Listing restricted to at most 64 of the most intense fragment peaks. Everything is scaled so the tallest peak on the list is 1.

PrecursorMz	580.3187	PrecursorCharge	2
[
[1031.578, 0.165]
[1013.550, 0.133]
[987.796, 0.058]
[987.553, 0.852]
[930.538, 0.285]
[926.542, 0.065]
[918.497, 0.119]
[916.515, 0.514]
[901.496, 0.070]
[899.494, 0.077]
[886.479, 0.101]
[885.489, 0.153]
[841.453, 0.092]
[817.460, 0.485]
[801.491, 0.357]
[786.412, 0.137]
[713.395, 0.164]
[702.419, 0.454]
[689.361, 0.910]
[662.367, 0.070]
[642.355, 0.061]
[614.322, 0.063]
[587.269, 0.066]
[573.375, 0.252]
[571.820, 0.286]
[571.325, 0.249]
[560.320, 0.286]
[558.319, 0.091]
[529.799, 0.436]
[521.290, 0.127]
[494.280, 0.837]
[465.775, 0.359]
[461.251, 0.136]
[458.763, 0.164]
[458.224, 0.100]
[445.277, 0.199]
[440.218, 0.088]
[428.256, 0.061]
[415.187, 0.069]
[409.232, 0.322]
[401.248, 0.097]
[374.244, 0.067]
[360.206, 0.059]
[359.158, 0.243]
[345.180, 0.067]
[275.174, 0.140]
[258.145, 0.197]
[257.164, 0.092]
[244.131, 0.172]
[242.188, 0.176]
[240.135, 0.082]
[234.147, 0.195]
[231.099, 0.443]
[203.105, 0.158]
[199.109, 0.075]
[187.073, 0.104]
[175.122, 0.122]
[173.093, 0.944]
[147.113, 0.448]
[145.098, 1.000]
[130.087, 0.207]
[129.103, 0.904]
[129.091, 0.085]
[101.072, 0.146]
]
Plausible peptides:
  TAADVEKAVQK - 90%
Formula: C49H86N14O18
Monoisotopic mass: 1158.6245 Da
Precursor mass error: -1.4 ppm
Share of listed intensity explained: 62%
Bonds covered: 10 of 10
Organism: Acididesulfobacillus acetoxydans
Observed mass: 1158.623 Da
Explained peaks:
- 147.113: y1
- 275.174: y2
- 374.244: y3
- 445.277: y4
- 573.375: y5
- 702.419: y6
- 801.491: y7
- 401.248: y7²⁺
- 916.515: y8
- 458.763: y8²⁺
- 987.553: y9
- 494.280: y9²⁺
- 529.799: y10²⁺
- 173.093: b2
- 244.131: b3
- 359.158: b4
- 458.224: b5
- 587.269: b6
- 786.412: b8
- 129.103: y1-H2O
- 130.087: y1-NH3
- 257.164: y2-H2O
- 258.145: y2-NH3
- 428.256: y4-NH3
- 899.494: y8-NH3
- 521.290: y10-NH3²⁺
- 440.218: b5-H2O
- 145.098: a2
- 571.325: parent-H2O²⁺
- 187.073: int AD
- 415.187: int ADVE
- 101.072: immonium Q
Probable second peptide in the scan: TELKEVTGQR, 2+, precursor 580.82. Ions: y1 175.122, b2 231.099, y4 461.251, y5 560.320, y6 689.361, y7 817.460, y8 930.538

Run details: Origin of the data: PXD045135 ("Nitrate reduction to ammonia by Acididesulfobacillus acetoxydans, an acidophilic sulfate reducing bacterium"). Sampled organism(s): Acididesulfobacillus acetoxydans. Proteolysis was carried out with trypsin. MS/MS on Orbitrap Exploris 480, fragmentation by HCD.